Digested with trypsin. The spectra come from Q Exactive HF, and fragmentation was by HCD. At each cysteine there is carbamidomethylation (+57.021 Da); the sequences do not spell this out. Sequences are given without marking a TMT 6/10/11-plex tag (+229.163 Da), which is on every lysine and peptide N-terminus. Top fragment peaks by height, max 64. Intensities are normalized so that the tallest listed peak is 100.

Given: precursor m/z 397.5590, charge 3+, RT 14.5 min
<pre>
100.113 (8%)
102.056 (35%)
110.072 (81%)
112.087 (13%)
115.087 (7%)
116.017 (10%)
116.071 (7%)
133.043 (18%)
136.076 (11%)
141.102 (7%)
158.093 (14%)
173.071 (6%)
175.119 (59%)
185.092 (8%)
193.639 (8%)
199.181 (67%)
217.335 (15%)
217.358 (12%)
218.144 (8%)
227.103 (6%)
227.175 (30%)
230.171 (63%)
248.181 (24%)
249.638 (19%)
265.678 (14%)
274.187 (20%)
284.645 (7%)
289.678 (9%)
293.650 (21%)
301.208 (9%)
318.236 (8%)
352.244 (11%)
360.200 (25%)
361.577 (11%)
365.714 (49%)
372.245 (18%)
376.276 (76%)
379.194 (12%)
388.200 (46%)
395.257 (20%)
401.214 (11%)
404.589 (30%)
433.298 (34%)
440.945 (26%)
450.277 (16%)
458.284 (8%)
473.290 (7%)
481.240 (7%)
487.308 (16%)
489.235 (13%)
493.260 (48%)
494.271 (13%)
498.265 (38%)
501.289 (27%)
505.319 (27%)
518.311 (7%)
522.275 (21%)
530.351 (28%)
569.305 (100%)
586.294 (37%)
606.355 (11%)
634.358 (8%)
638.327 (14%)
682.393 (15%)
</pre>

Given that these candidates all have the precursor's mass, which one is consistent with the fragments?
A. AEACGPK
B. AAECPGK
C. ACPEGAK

The answer is B.

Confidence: 0.98
Ion assignments:
102.06,E immonium
133.04,C(cam) immonium
230.17,tag ion
265.68,y(3)(2+)
301.21,b(1)
372.25,b(2)
376.28,y(1)
401.21,y(5)-H2O(2+)
433.30,y(2)
473.29,a(3)
501.29,b(3)
530.35,y(3)